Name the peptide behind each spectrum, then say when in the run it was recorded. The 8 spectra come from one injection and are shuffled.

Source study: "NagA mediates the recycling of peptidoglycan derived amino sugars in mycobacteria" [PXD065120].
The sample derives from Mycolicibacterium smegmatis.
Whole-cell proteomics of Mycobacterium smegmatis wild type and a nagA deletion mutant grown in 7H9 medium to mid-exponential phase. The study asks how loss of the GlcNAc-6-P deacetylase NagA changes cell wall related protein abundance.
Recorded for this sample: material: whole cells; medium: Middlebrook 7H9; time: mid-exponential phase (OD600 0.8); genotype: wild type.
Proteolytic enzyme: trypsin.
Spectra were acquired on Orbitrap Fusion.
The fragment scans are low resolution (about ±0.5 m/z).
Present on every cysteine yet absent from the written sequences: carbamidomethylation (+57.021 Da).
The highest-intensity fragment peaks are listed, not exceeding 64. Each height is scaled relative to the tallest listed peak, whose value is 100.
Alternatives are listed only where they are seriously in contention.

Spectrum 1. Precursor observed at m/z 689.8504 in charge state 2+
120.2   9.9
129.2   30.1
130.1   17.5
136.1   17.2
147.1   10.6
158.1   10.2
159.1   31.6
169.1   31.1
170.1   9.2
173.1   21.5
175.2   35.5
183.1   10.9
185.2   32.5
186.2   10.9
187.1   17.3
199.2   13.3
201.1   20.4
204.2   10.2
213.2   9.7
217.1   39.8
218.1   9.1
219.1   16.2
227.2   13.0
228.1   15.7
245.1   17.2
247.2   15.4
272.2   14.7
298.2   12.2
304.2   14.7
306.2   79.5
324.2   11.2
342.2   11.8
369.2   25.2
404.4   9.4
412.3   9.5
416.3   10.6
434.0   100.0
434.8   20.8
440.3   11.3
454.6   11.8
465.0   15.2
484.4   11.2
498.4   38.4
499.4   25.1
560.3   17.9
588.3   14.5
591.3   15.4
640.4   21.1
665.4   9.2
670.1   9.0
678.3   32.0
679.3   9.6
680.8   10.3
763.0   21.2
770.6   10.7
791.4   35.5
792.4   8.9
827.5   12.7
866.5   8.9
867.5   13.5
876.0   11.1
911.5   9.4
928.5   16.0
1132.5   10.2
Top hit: VFGFHLSGLDMR (firm)
Fragment annotation:
  175.2 y1
  306.2 y2
  591.3 y5
  678.3 y6
  791.4 y7
  928.5 y8
  465.0 y8^2
  1132.5 y10
  640.4 y11^2
  247.2 b2
  304.2 b3
  588.3 b5
  158.1 y1-17
  911.5 y8-17
  827.5 b8-18
  560.3 a5
  680.8 parent-18^2
  120.2 imm F
  679.3 y6 M+1
  792.4 y7 M+1
Eluted at 78.1 min

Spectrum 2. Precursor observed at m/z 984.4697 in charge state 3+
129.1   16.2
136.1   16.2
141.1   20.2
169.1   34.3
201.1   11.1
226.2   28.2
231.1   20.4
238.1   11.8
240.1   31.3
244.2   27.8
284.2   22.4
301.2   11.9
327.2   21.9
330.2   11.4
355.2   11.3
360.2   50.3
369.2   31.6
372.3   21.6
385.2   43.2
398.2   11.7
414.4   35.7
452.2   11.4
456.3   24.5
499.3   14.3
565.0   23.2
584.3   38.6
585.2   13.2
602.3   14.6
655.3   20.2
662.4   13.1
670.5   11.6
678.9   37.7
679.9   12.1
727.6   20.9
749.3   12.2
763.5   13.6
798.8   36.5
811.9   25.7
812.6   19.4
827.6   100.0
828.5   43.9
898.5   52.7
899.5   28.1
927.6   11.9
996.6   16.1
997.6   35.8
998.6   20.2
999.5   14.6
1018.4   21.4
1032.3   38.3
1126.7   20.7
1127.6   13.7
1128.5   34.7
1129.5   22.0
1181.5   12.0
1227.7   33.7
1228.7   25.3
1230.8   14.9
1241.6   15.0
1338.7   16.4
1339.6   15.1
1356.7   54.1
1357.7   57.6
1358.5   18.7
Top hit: TPYHYSSYELDPAAETEVAPQTEKPK (firm)
Fragment annotation:
  244.2 y2
  372.3 y3
  602.3 y5
  827.6 y7
  414.4 y7^2
  898.5 y8
  997.6 y9
  1126.7 y10
  1227.7 y11
  499.3 b4
  662.4 b5
  749.3 b6
  1128.5 b9
  565.0 b9^2
  1241.6 b10
  727.6 b12^2
  129.1 y1-18
  226.2 y2-18
  1338.7 y12-18
  678.9 b11^2 or y12^2
  798.8 y15^2 or b14^2
  1356.7 b11 or y12
  136.1 imm Y
  828.5 y7 M+1
  899.5 y8 M+1
  998.6 y9 M+1
  1127.6 y10 M+1
  1129.5 b9 M+1
  1228.7 y11 M+1
  1339.6 y12-18 M+1
Eluted at 49.1 min

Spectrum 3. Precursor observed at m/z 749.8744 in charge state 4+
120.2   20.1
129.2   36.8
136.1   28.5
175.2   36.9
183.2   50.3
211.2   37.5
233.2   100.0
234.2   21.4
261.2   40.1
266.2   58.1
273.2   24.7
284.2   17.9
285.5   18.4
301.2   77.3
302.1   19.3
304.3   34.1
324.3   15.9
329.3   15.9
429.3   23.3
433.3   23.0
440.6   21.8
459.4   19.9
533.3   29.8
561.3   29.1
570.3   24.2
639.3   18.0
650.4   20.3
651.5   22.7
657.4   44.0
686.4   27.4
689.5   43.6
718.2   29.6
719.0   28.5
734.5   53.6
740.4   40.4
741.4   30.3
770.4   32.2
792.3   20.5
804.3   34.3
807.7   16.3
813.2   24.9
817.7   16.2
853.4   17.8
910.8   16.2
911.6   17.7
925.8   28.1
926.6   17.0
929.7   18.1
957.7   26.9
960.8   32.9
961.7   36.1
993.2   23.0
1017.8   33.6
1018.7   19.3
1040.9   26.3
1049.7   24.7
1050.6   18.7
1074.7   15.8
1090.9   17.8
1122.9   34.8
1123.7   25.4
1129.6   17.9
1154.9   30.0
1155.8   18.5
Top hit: FIYHKPLLAGDQLHAVM[+15.9949]EIM[+15.9949]SHEER (firm)
Fragment annotation:
  175.2 y1
  304.3 y2
  433.3 y3
  570.3 y4
  657.4 y5
  329.3 y5^2
  804.3 y6
  459.4 y7^2
  807.7 y13^2
  957.7 y16^2
  993.2 y17^2
  1049.7 y18^2
  1154.9 y20^2
  770.4 y20^3
  261.2 b2
  561.3 b4
  689.5 b5
  817.7 b14^2
  639.3 y5-18
  233.2 a2
  533.3 a4 or b9-18^2
  120.2 imm F
  136.1 imm Y
Eluted at 53.2 min

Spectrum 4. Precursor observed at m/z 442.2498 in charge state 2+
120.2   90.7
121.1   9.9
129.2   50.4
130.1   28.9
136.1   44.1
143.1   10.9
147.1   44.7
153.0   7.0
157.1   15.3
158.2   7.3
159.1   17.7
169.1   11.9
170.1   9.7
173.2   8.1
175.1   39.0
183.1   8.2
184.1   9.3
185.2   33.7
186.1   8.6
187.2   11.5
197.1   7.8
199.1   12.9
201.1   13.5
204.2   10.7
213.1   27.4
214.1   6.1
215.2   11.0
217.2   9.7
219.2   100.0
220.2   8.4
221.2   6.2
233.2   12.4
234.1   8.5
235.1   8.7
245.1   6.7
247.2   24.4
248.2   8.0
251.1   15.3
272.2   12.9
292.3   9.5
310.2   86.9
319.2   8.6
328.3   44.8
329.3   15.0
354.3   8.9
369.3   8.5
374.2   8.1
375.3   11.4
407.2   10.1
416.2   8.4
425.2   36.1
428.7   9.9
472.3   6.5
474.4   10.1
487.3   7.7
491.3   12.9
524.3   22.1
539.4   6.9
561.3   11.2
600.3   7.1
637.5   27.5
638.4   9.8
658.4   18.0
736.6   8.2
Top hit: FVIVDYK (firm)
Fragment annotation:
  147.1 y1
  310.2 y2
  425.2 y3
  524.3 y4
  637.5 y5
  736.6 y6
  247.2 b2
  129.2 y1-18
  407.2 y3-18
  219.2 a2
  136.1 imm Y
  638.4 y5 M+1
Eluted at 50.7 min

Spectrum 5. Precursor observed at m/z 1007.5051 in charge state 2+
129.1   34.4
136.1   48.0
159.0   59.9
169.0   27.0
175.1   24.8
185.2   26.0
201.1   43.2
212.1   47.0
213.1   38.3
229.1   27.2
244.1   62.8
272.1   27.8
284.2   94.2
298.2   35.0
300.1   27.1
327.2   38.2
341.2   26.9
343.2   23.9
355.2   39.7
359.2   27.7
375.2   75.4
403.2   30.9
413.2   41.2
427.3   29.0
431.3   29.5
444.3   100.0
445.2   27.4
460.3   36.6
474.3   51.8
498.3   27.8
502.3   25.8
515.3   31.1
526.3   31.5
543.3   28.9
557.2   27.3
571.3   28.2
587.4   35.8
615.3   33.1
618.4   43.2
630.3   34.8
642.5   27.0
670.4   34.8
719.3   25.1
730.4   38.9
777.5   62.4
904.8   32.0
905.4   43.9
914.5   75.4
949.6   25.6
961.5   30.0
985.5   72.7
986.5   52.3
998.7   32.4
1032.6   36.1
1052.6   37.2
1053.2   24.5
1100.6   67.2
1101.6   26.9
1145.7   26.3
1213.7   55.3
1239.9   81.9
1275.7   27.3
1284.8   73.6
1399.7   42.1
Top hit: APDAFLDALDAHFGITSPR (firm)
Fragment annotation:
  175.1 y1
  272.1 y2
  359.2 y3
  460.3 y4
  630.3 y6
  777.5 y7
  985.5 y9
  1100.6 y10
  1213.7 y11
  1284.8 y12
  1399.7 y13
  169.0 b2
  284.2 b3
  355.2 b4
  502.3 b5
  615.3 b6
  730.4 b7
  341.2 y3-18
  587.4 a6
  914.5 y8 or b9
  998.7 parent-18^2
  986.5 y9 M+1
  1101.6 y10 M+1
Eluted at 102.2 min

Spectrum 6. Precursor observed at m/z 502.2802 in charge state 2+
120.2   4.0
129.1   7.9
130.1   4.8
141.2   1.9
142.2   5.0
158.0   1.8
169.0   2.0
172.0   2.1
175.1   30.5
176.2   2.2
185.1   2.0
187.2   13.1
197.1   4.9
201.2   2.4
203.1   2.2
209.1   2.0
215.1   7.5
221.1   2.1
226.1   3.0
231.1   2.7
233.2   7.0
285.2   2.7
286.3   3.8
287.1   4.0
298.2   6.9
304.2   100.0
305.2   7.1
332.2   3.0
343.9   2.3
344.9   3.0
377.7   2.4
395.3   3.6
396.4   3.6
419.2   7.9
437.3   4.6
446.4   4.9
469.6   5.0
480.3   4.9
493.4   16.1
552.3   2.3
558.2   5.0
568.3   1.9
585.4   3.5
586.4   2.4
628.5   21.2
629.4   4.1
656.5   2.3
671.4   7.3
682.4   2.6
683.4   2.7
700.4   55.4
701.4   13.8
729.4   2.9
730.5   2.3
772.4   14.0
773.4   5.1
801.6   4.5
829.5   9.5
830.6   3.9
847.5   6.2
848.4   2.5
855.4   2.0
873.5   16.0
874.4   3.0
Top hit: LTTLRDER (firm)
Fragment annotation:
  175.1 y1
  304.2 y2
  419.2 y3
  395.3 y6^2
  215.1 b2
  585.4 b5
  700.4 b6
  829.5 b7
  286.3 y2-18
  671.4 y5-17
  772.4 y6-17
  873.5 y7-17
  197.1 b2-18
  298.2 b3-18
  682.4 b6-18
  683.4 b6-17
  187.2 a2
  493.4 parent-18^2
  701.4 b6 M+1
  773.4 y6-17 M+1
  830.6 b7 M+1
  874.4 y7-17 M+1
Eluted at 21.7 min

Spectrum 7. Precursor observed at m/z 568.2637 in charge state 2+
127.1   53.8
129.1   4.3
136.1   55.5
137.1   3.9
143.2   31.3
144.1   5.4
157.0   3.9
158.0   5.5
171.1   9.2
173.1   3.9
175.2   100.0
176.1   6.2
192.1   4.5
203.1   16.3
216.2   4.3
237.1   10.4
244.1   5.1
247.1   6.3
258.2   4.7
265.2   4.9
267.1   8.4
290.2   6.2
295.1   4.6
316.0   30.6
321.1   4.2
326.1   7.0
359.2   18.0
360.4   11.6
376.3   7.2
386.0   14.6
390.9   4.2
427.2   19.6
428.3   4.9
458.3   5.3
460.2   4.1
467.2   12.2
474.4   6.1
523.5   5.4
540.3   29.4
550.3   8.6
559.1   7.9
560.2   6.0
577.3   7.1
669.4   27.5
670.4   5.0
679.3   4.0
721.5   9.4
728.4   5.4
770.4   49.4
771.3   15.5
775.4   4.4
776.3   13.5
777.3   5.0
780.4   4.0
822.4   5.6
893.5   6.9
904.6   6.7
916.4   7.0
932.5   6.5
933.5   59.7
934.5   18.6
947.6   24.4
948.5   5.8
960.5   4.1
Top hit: AMYTELHDR (firm)
Fragment annotation:
  290.2 y2
  427.2 y3
  540.3 y4
  669.4 y5
  770.4 y6
  386.0 y6^2
  933.5 y7
  203.1 b2
  467.2 b4
  916.4 y7-17
  175.2 y1 or a2
  136.1 imm Y
  428.3 y3 M+1
  670.4 y5 M+1
  771.3 y6 M+1
  934.5 y7 M+1
Eluted at 26.1 min

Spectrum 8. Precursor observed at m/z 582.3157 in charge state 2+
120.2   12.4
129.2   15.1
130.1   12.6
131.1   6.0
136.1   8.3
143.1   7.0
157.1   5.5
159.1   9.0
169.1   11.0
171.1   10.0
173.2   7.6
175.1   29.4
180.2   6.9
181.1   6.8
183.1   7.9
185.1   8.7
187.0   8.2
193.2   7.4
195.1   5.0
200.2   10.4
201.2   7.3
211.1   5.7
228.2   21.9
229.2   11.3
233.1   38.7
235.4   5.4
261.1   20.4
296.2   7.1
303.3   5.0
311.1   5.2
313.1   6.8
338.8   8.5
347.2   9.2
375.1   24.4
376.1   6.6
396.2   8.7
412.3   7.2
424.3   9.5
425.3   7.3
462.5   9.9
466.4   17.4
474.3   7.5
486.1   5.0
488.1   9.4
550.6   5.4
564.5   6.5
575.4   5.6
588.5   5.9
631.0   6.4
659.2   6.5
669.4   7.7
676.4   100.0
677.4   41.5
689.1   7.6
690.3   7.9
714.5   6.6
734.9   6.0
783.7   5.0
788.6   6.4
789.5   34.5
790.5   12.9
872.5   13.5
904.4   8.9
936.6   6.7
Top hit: GGIM[+15.9949]LPIYQR (firm)
Fragment annotation:
  175.1 y1
  303.3 y2
  466.4 y3
  676.4 y5
  338.8 y5^2
  789.5 y6
  936.6 y7
  228.2 b3
  375.1 b4
  488.1 b5
  157.1 y1-18
  200.2 a3
  347.2 a4
  136.1 imm Y
  376.1 b4 M+1
  677.4 y5 M+1
  790.5 y6 M+1
Eluted at 63.7 min